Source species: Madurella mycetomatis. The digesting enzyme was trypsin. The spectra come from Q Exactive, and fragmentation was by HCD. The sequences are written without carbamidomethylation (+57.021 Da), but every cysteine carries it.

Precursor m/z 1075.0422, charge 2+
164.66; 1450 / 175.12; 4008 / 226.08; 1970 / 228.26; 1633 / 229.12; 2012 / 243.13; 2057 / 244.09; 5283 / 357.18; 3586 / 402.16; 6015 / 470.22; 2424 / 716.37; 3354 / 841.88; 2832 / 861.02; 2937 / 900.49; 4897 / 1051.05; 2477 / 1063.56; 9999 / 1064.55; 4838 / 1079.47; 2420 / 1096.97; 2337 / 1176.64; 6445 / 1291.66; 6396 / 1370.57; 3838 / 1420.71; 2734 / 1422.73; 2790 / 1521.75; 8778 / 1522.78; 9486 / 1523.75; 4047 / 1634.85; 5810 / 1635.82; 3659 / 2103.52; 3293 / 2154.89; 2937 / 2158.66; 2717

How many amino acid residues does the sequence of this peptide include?
It contains 19 residues.

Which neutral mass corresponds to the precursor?
Multiplying (m/z − 1.00728) by 2 gives a neutral mass of 2148.070 Da.

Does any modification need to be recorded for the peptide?
No, none to report.

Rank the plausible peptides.
ASNELLTEDIYALQNAVER, probability 99%

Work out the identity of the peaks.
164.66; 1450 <unknown> / 175.12; 4008 <y1> / 226.08; 1970 <internal-NE-H2O> / 228.26; 1633 <unknown> / 229.12; 2012 <internal-DI> / 243.13; 2057 <internal-EL> / 244.09; 5283 <internal-NE> / 357.18; 3586 <internal-NEL> / 402.16; 6015 <b4> / 470.22; 2424 <unknown> / 716.37; 3354 <y6> / 841.88; 2832 <unknown> / 861.02; 2937 <unknown> / 900.49; 4897 <y8> / 1051.05; 2477 <unknown> / 1063.56; 9999 <y9> / 1064.55; 4838 <unknown> / 1079.47; 2420 <unknown> / 1096.97; 2337 <unknown> / 1176.64; 6445 <y10> / 1291.66; 6396 <y11> / 1370.57; 3838 <unknown> / 1420.71; 2734 <y12> / 1422.73; 2790 <unknown> / 1521.75; 8778 <y13> / 1522.78; 9486 <unknown> / 1523.75; 4047 <unknown> / 1634.85; 5810 <y14> / 1635.82; 3659 <unknown> / 2103.52; 3293 <unknown> / 2154.89; 2937 <unknown> / 2158.66; 2717 <unknown>

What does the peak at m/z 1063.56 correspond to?
m/z 1063.56: y9, the last 9 residues (YALQNAVER), charge 1+.

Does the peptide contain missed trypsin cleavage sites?
There are none.

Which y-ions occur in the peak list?
y1, y6, y8, y9, y10, y11, y12, y13 and y14.

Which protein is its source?
Uncharacterized protein (MMYC01_208774, A0A175VSY0), residues 77 to 95.